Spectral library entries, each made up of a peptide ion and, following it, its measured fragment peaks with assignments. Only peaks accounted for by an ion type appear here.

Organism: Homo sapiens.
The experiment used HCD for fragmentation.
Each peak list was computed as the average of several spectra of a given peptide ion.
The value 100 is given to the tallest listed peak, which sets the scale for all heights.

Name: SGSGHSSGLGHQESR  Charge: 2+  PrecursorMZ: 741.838
1. 110.072 50.2 = imm H
2. 145.061 8.8 = b2
3. 175.119 19.8 = y1
4. 195.087 14.8 = internal-GH
5. 225.098 10.2 = internal-HS
6. 262.151 49.4 = y2
7. 282.119 8.0 = internal-SGH
8. 391.193 14.7 = y3
9. 398.178 54.4 = a5
10. 408.162 15.4 = b5-H2O
11. 426.173 50.0 = b5
12. 485.211 10.3 = a6
13. 495.194 14.2 = b6-H2O
14. 513.206 28.0 = b6
15. 519.253 20.9 = y4
16. 582.226 9.1 = b7-H2O
17. 588.779 14.3 = y11-H2O²⁺
18. 597.783 26.2 = y11²⁺
19. 626.294 14.5 = y12²⁺
20. 639.249 8.0 = b8-H2O
21. 656.311 17.9 = y5
22. 657.255 8.3 = b8
23. 669.811 13.6 = y13²⁺
24. 698.322 7.8 = y14²⁺
25. 713.332 48.3 = y6
26. 732.832 61.0 = precursor-H2O²⁺
27. 770.343 10.8 = b9
28. 826.418 12.3 = y7
29. 883.438 38.7 = y8
30. 964.422 7.9 = b11
31. 970.469 62.6 = y9
32. 1039.492 10.0 = y10-H2O
33. 1057.501 100.0 = y10
Conf.: very strong, 99%

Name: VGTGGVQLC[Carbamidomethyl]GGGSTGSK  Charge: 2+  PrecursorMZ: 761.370
1. 129.102 31.4 = a2
2. 291.167 13.2 = y3
3. 344.192 24.9 = a5
4. 354.177 32.7 = b5-H2O
5. 372.188 24.7 = b5
6. 392.213 18.9 = y4
7. 536.268 22.1 = y6
8. 650.310 58.2 = y8
9. 810.341 100.0 = y9
10. 923.424 63.2 = y10
11. 1034.461 48.6 = y11-NH3
12. 1051.486 48.6 = y11
Conf.: very strong, 99%

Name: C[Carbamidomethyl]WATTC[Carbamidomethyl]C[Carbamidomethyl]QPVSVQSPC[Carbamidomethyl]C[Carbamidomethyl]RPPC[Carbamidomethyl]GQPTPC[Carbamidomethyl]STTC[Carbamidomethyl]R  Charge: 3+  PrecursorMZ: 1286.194
1. 133.043 31.1 = a1
2. 175.119 16.5 = y1
3. 258.091 8.1 = internal-PC[Carbamidomethyl]
4. 262.085 11.2 = internal-TC[Carbamidomethyl]
5. 289.096 31.1 = internal-C[Carbamidomethyl]Q
6. 319.122 88.9 = a2
7. 321.069 11.8 = internal-C[Carbamidomethyl]C[Carbamidomethyl]
8. 335.150 7.4 = y2
9. 345.123 8.5 = internal-SPC[Carbamidomethyl]
10. 347.117 63.9 = b2
11. 418.154 61.7 = b3
12. 449.127 21.4 = internal-C[Carbamidomethyl]C[Carbamidomethyl]Q
13. 501.191 10.4 = b4-H2O
14. 519.202 12.7 = b4
15. 550.176 6.4 = internal-TC[Carbamidomethyl]C[Carbamidomethyl]Q
16. 602.239 10.1 = b5-H2O
17. 809.842 10.1 = y14²⁺
18. 881.360 26.9 = y7
19. 1079.460 27.0 = y9
20. 1096.449 61.6 = y18²⁺
21. 1139.965 49.7 = y19²⁺
22. 1195.484 15.6 = y20-NH3²⁺
23. 1203.994 42.8 = y20²⁺
24. 1253.529 21.8 = y21²⁺
25. 1386.597 10.0 = y24-NH3²⁺
26. 1395.104 100.0 = y24²⁺
27. 1459.137 10.1 = y25²⁺
28. 1539.152 15.1 = y26²⁺
29. 1618.674 9.4 = y14
30. 1669.689 10.7 = y28²⁺
31. 1720.213 9.0 = y29²⁺
Conf.: very strong, 99%

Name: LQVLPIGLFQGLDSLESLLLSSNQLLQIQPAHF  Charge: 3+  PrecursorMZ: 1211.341
1. 110.071 19.6 = imm H
2. 242.149 85.8 = b2
3. 303.144 53.2 = y2
4. 306.156 24.1 = internal-PAH
5. 341.217 93.5 = b3
6. 454.302 56.0 = b4
7. 471.234 100.0 = y4
8. 582.267 82.1 = y5-NH3
9. 664.439 21.4 = b6
10. 712.378 25.8 = y6
11. 823.410 38.9 = y7-NH3
12. 834.543 37.9 = b8
13. 840.438 30.9 = y7
14. 953.521 47.4 = y8
15. 1066.599 29.2 = y9
16. 1279.777 28.3 = b12
17. 1308.706 29.6 = y11
18. 1395.741 24.7 = y12
19. 1482.773 70.6 = y13
20. 1595.856 36.8 = y14
21. 1708.929 23.2 = y15
Conf.: very strong, 99%

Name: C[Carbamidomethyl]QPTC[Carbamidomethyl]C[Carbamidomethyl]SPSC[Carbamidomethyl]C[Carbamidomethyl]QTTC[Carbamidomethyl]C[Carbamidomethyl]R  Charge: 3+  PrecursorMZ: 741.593
1. 133.043 74.9 = a1
2. 157.097 10.8 = internal-SP-CO
3. 175.119 33.5 = y1
4. 185.091 13.1 = internal-SP
5. 289.096 60.8 = b2
6. 321.068 15.1 = internal-C[Carbamidomethyl]C[Carbamidomethyl]
7. 335.149 36.5 = y2
8. 341.127 15.5 = internal-PTC[Carbamidomethyl]-H2O
9. 359.138 11.2 = internal-PTC[Carbamidomethyl]
10. 487.197 11.6 = b4
11. 495.180 40.5 = y3
12. 596.228 76.9 = y4
13. 665.244 23.1 = y10²⁺
14. 679.265 23.5 = y5-H2O
15. 697.275 100.0 = y5
16. 808.308 15.3 = y6-NH3
17. 825.333 56.7 = y6
18. 876.278 11.0 = b7-H2O
19. 894.288 20.1 = b7
20. 968.343 13.6 = y7-NH3
21. 985.364 70.9 = y7
22. 1145.395 31.9 = y8
23. 1232.428 28.7 = y9
24. 1329.484 51.3 = y10
Conf.: very strong, 99%

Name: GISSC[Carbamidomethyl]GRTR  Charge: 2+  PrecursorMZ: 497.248
1. 112.087 1.2 = imm R-NH3
2. 133.043 3.5 = imm C(cam)
3. 143.118 100.0 = a2
4. 158.093 1.7 = y1-NH3
5. 175.119 10.3 = y1
6. 230.150 8.4 = a3
7. 240.135 2.9 = b3-H2O
8. 258.145 5.8 = b3
9. 259.140 1.5 = y2-NH3
10. 276.167 2.8 = y2
11. 432.258 5.7 = y3
12. 649.310 13.6 = y5
13. 718.331 1.6 = b7
14. 719.323 1.2 = y6-NH3
15. 736.342 56.4 = y6
16. 805.364 5.5 = y7-H2O
17. 823.374 71.7 = y7
Conf.: very strong, 99%